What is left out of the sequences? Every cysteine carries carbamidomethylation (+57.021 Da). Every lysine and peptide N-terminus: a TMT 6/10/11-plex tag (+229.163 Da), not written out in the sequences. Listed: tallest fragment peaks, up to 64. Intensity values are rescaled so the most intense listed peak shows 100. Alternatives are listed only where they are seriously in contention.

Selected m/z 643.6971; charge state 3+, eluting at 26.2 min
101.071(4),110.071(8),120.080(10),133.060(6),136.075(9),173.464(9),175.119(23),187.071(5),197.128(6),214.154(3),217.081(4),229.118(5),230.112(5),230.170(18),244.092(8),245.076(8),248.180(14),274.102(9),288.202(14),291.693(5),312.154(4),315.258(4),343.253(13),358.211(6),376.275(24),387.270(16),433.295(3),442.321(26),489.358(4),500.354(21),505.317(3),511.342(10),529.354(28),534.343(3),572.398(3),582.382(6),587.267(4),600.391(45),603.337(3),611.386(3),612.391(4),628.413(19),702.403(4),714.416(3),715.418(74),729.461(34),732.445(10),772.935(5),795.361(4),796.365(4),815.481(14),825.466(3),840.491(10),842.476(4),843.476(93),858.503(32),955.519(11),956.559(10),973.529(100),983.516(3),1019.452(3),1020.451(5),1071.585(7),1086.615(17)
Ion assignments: imm(Q) (101.071), y1 (175.119), int. AD (187.071), int. DE-28 (217.081), int. ID (229.118), int. TQ (230.112), whole tag (230.170), int. DQ (244.092), int. DE (245.076), int. SAD (274.102), y2 (288.202), a1 (315.258), b1 (343.253), y3 (387.270), b2 (442.321), y4 (500.354), b3-18 (511.342), b3 (529.354), a4 (572.398), b4-18 (582.382), b4 (600.391), y5-17 (611.386), y5 (628.413), b5 (715.418), y6 (729.461), a6 (815.481), b6-18 (825.466), y7-18 (840.491), b6 (843.476), y7 (858.503), y8-18 (955.519), b7 (956.559), y8 (973.529), b8 (1071.585), y9 (1086.615)
Proposed peptides:
  IVSADQIDETQIVIR	0.99
Mods: only the fixed ones; Formula: C81[13C]4H146N21[15N]O28; Bonds covered: 14 of 14; Precursor neutral mass: 1928.069 Da

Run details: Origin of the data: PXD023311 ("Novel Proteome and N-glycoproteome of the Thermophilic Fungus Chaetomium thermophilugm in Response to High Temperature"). Derived from Thermochaetoides thermophila. Recorded for this sample: strain: CGMCC 3.17990; material: mycelium; medium: CCM medium; time: 3 days growth; temperature: 30, 50 and 55 °C mixed in one TMT set; fraction: 12. Proteins were subjected to digestion with trypsin. Precursors were fragmented using HCD; instrument: Q Exactive Plus.